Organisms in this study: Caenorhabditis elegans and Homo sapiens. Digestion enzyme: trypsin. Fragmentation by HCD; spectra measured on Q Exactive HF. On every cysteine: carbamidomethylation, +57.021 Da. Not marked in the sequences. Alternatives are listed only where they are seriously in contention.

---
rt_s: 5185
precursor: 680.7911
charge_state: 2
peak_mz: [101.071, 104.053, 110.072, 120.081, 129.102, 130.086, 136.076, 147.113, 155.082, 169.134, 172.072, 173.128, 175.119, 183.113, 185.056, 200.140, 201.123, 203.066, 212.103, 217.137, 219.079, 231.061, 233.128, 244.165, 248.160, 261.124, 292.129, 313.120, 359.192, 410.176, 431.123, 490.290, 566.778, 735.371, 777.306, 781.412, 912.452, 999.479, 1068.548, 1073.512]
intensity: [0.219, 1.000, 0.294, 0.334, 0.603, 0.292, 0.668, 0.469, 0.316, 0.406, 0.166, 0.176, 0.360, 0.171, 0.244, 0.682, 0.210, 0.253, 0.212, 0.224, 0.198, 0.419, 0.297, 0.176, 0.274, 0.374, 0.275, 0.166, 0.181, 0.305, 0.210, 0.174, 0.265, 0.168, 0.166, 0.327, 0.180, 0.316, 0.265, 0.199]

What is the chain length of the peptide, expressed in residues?
The peptide has 11 residues.

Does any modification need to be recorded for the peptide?
The answer is no.

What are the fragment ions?
y1	147.113
y2	248.160
y4	490.290
y6	781.412
y7	912.452
y8	999.479
b2	231.061
y1-H2O	129.102
y1-NH3	130.086
y3-H2O	359.192
b4-H2O	431.123
a2	203.066
immonium Q	101.071
immonium M	104.053
immonium Y	136.076

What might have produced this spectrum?
DDMSMYQLETK (prob. 99%)

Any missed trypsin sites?
No missed cleavages.